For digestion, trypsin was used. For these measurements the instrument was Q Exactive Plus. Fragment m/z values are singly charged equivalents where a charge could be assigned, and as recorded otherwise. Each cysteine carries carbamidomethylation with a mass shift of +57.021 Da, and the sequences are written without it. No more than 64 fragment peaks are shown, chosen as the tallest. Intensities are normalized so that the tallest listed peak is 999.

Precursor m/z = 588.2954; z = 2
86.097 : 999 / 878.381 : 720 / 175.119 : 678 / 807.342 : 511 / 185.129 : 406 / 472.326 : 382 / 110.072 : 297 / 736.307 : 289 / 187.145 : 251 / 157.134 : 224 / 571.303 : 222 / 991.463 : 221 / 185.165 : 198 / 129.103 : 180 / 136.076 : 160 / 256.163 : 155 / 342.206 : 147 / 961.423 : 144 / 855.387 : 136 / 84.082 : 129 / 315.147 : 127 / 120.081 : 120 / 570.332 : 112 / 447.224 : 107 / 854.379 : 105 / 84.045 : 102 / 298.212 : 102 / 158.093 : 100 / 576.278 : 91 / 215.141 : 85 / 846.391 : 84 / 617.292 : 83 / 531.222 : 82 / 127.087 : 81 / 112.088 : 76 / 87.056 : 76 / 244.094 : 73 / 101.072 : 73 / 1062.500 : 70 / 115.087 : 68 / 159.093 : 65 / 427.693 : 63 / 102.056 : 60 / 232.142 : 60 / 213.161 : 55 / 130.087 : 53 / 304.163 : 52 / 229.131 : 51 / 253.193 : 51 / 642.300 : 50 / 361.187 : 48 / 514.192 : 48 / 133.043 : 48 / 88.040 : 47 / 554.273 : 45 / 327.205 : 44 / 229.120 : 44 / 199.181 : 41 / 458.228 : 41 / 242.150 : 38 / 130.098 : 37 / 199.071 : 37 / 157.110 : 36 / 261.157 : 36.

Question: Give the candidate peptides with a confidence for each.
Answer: {"IAIAACEQSGR": 0.99}

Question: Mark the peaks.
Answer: 175.12 [y1], 232.14 [y2], 576.28 [y5], 736.31 [y6], 807.34 [y7], 878.38 [y8], 991.46 [y9], 1062.50 [y10], 185.13 [b2], 298.21 [b3], 157.11 [y1-H2O], 158.09 [y1-NH3], 157.13 [a2], 327.21 [internal-AIAA], 84.05 [E-H2O immonium], 86.10 [L/I immonium], 101.07 [Q immonium], 102.06 [E immonium], 112.09 [R-NH3 immonium], 133.04 [C(cam) immonium]